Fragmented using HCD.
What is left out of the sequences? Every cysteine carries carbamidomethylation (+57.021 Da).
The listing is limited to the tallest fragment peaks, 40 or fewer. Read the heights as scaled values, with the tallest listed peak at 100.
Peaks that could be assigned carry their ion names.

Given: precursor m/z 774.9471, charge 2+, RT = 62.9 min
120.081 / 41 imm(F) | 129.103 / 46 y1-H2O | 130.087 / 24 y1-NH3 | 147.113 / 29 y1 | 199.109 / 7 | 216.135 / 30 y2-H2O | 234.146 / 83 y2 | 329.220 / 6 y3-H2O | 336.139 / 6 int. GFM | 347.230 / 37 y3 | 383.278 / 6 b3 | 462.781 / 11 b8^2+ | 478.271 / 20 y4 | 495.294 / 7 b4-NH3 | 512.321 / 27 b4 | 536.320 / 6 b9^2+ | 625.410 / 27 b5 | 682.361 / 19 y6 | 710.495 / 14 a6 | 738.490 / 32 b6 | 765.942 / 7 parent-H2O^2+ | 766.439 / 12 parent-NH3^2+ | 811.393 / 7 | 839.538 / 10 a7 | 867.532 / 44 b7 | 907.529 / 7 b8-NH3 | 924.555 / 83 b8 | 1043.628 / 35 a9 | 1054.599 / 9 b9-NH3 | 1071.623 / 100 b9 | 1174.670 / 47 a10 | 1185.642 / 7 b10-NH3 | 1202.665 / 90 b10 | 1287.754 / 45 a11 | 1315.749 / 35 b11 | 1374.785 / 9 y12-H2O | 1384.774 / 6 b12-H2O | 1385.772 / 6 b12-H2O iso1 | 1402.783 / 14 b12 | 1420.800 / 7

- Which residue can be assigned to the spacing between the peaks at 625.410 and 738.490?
  For a gap of 113.080, the match is leucine or isoleucine (L/I), with residue mass 113.084.

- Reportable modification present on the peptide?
  No, nothing to report.

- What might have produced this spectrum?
  RLLELIEGFMLSK, 99%

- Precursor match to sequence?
  Theory gives m/z 774.9445; the error is then +3.3 ppm.

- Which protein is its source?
  Probable bifunctional dTTP/UTP pyrophosphatase/methyltransferase protein (ASMTL, O95671), residues 287 to 299.

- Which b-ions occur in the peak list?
  b3, b4, b5, b6, b7, b8, b9, b10, b11 and b12.